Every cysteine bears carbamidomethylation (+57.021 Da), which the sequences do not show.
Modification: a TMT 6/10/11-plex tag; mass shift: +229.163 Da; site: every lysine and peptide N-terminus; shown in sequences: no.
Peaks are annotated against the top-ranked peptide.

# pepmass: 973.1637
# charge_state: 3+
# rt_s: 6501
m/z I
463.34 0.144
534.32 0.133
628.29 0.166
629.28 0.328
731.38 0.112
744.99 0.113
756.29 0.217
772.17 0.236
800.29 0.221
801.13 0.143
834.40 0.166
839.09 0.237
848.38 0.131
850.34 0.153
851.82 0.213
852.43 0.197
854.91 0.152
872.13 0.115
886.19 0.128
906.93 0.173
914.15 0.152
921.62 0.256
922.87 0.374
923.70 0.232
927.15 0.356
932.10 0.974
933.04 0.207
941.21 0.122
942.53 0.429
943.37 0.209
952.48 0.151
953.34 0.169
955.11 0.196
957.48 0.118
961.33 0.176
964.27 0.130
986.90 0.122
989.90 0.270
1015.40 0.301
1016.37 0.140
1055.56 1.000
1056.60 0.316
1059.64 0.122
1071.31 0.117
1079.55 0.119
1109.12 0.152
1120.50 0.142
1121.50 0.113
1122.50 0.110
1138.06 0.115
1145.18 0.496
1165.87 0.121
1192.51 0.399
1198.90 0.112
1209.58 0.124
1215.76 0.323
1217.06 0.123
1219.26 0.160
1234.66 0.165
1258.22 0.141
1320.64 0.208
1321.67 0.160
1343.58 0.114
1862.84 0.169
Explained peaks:
629.28  y5+
800.29  y7+
1015.40  y9+
1215.76  y11+
1343.58  y12+
854.91  y15++
1862.84  y17+
932.10  y17++
628.29  b4+
756.29  b5+
942.53  b6+
1055.56  b7+
1209.58  b9+
731.38  b11++
851.82  b13++
952.48  b15++
1059.64  b17++
1145.18  b19++
1258.22  b21++
922.87  y17-H2O++
1079.55  b18-NH3++ or b18-H2O++
801.13  y7+ M+1
943.37  b6+ M+1
1016.37  y9+ M+1
1056.60  b7+ M+1
Top hit: STPIQWLPGHDLQSLSQGNPENNR [very high]
PTMs: only the fixed ones
Precursor error: +0.4 ppm
Bond coverage: 12 of 23
From protein: Testis-specific Y-encoded-like protein 5 (TSPYL5, Q86VY4)
Protein's organism: Homo sapiens
Neutral mass: 2916.469 Da

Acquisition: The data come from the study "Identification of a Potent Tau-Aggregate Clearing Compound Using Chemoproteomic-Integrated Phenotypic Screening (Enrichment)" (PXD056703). Sample organism: Homo sapiens. Experimental condition: strain: SH-SY5Y; material: cell lysate; extract: streptavidin enrichment of probe-labelled proteins. Enzyme used for proteolysis: trypsin. The instrument was Orbitrap Fusion Lumos, and the fragmentation method was CID. Expect fragment mass errors of up to 0.5 m/z.